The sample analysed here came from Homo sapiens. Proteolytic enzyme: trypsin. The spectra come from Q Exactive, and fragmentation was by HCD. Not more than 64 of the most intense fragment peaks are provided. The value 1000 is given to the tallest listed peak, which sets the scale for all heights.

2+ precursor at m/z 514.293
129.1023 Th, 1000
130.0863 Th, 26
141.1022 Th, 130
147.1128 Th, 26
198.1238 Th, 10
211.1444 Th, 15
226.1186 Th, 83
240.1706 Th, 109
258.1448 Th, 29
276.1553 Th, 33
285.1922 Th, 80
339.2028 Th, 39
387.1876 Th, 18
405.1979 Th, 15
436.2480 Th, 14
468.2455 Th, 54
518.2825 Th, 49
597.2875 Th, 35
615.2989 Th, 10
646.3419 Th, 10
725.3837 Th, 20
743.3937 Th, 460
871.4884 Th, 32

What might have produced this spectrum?
(+57.02)-VKPQLEEK - high

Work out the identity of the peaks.
129.1023 a1 | 130.0863 y1-NH3 | 147.1128 y1 | 198.1238 internal-PQ-CO | 226.1186 internal-PQ | 258.1448 y2-H2O | 276.1553 y2 | 285.1922 b2 | 339.2028 internal-PQL | 387.1876 y3-H2O | 405.1979 y3 | 436.2480 y7^2 | 468.2455 internal-PQLE | 518.2825 y4 | 597.2875 internal-PQLEE | 646.3419 y5 | 725.3837 y6-H2O | 743.3937 y6 | 871.4884 y7

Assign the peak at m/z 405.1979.
m/z 405.1979 is labelled y3, which refers to the last 3 residues (EEK), charge 1+.

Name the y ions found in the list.
y1, y2, y3, y4, y5, y6 and y7.

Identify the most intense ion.
Assignment for m/z 129.1023: a1, i.e. the first residue (V), charge 1+, minus CO.